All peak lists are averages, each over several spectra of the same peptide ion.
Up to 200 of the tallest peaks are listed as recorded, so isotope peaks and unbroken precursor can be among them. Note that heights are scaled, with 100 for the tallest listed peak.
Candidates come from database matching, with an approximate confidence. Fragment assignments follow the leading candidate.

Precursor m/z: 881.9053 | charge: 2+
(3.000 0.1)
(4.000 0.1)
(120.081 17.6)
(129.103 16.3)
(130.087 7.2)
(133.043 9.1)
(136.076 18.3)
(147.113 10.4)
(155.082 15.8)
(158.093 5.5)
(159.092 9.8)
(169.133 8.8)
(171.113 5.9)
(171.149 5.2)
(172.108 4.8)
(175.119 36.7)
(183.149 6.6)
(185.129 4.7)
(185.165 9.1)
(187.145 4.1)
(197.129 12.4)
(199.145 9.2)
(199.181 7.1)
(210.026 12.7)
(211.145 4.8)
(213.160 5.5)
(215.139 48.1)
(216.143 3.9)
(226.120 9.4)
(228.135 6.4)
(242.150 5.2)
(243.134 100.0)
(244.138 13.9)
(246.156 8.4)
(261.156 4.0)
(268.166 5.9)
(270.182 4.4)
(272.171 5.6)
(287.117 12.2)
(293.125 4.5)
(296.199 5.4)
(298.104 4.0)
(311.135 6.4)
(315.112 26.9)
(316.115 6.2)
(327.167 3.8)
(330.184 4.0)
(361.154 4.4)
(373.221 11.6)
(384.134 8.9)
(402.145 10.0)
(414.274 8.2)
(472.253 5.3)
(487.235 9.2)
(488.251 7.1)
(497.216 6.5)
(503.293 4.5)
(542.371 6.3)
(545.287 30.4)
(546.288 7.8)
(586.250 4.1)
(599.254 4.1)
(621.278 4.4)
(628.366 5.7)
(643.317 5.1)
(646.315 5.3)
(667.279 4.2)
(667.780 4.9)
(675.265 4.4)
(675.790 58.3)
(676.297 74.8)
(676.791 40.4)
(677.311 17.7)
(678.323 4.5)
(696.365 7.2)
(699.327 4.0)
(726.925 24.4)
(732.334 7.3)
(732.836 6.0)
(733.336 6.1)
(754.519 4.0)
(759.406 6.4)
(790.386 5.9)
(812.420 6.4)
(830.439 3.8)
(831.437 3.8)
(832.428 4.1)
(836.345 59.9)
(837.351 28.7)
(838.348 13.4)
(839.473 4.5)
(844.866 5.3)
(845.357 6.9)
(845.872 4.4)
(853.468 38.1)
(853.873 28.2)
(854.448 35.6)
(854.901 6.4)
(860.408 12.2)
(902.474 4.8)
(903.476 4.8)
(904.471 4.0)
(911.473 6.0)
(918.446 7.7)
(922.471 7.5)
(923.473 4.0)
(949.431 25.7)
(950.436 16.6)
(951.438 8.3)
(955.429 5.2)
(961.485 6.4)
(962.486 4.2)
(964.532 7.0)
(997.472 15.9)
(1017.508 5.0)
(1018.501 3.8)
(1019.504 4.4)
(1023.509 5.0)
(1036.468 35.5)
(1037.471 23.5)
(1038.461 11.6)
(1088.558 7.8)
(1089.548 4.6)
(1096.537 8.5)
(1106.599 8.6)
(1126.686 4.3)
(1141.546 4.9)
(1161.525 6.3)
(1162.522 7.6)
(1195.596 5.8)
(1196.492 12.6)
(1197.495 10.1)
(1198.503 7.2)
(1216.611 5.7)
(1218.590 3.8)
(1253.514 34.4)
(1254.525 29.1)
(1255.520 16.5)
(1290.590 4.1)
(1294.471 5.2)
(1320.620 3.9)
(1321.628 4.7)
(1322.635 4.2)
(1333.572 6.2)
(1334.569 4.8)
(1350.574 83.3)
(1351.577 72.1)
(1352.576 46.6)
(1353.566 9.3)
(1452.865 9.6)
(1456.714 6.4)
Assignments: y(1) at 175.119 | y(2) at 246.156 | y(4) at 488.251 | y(5) at 545.287 | y(7) at 836.345 | y(8) at 949.431 | y(9) at 1036.468 | y(10) at 1196.492 | y(11) at 1253.514 | y(12) at 1350.574 | y(12)++ at 675.790 | y(13)++ at 732.334 | b(1) at 171.113 | y(1)-NH3 at 158.093 | y(12)-NH3++ at 667.279 | IPG internal at 268.166 | PGC[+57.0215] internal at 315.112 | C[+57.0215]SL internal at 361.154 | PGC[+57.0215]S internal at 402.145 | imm C(cam) at 133.043 | PGC[+57.0215] internal 13C at 316.115 | y(5) 13C at 546.288 | y(12)-NH3++ 13C at 667.780 | y(12)++ 13C at 676.297 | y(12)++ 13C2 at 676.791 | y(13)++ 13C at 732.836 | y(13)++ 13C2 at 733.336 | y(7) 13C at 837.351 | y(7) 13C2 at 838.348 | y(8) 13C at 950.436 | y(8) 13C2 at 951.438 | y(9) 13C at 1037.471 | y(9) 13C2 at 1038.461 | y(10) 13C at 1197.495 | y(10) 13C2 at 1198.503 | y(11) 13C at 1254.525 | y(11) 13C2 at 1255.520 | y(12) 13C at 1351.577 | y(12) 13C2 at 1352.576 | y(12) 13C3 at 1353.566
Best match: [+57.0215]-IEIPGC[+57.0215]SLCM[+57.0215]GNQAR - 75%; IE[+57.0215]IPGC[+57.0215]SLCM[+57.0215]GNQAR - 20%
From protein: Aconitate hydratase B (acnB, P36683) | Location: 764-778

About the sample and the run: In terms of species, the sample is from Escherichia coli. Dissociation method: HCD.